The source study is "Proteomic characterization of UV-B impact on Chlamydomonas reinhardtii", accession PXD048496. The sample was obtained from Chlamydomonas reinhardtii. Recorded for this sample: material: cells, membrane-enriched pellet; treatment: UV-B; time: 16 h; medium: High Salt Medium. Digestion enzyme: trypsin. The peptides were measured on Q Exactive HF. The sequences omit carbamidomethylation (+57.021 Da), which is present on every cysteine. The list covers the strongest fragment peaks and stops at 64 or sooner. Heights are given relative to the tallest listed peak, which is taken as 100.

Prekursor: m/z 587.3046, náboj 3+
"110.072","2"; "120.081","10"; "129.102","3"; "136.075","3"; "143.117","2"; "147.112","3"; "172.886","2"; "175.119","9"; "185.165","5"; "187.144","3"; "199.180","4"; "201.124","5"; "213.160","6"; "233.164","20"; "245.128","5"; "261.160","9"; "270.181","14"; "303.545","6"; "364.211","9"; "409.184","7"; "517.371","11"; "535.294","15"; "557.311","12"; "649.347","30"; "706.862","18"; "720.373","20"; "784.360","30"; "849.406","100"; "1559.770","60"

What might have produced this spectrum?
SIFDIDNIDIGPERR, high, 99%

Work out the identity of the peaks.
120.081 [imm(F)] | 175.119 [y(1)] | 201.124 [b(2)] | 364.211 [y(6)++] | 535.294 [y(9)++] | 557.311 [y(4)] | 649.347 [y(11)++] | 706.862 [y(12)++] | 1559.770 [y(13)]